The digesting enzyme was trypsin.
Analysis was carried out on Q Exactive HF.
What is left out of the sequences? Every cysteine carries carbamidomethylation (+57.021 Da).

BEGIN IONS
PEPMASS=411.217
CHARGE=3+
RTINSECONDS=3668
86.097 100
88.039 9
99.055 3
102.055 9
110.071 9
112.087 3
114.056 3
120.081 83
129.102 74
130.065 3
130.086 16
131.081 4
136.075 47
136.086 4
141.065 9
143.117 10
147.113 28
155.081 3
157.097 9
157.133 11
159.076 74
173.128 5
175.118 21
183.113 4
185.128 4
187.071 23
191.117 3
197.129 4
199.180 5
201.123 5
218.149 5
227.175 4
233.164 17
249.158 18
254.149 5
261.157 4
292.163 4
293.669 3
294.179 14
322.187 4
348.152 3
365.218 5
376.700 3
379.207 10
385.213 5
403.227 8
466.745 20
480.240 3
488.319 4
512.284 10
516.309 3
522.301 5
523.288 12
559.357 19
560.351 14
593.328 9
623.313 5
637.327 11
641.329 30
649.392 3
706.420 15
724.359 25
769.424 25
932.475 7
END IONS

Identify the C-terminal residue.
The residue is lysine (K).

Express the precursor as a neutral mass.
Neutral mass = 3 × (m/z − 1.00728) = 1230.629 Da.

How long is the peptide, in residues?
Number of residues: 10.

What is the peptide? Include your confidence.
DALYKEFAFK
Match confidence: very high

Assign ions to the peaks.
| m/z | ion |
|---|---|
| 147.113 | y1+ |
| 294.179 | y2+ |
| 365.218 | y3+ |
| 183.113 | y3++ |
| 512.284 | y4+ |
| 641.329 | y5+ |
| 769.424 | y6+ |
| 385.213 | y6++ |
| 932.475 | y7+ |
| 466.745 | y7++ |
| 523.288 | y8++ |
| 187.071 | b2+ |
| 129.102 | y1-H2O+ |
| 130.086 | y1-NH3+ |
| 623.313 | y5-H2O+ |
| 376.700 | y6-NH3++ |
| 88.039 | a1+ |
| 159.076 | a2+ |
| 157.133 | internal AL-CO |
| 185.128 | internal AL |
| 292.163 | internal YK |
| 348.152 | internal EFA |
| 86.097 | immonium L/I |
| 102.055 | immonium E |
| 120.081 | immonium F |
| 136.075 | immonium Y |

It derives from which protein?
4a-hydroxytetrahydrobiopterin dehydratase (A0A7M7Q4K9), residues 396 to 405.

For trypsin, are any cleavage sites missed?
1 skipped, after K5.

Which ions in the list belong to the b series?
b2.

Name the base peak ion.
The signal at m/z 86.097 corresponds to immonium L/I, namely the immonium ion of leucine or isoleucine.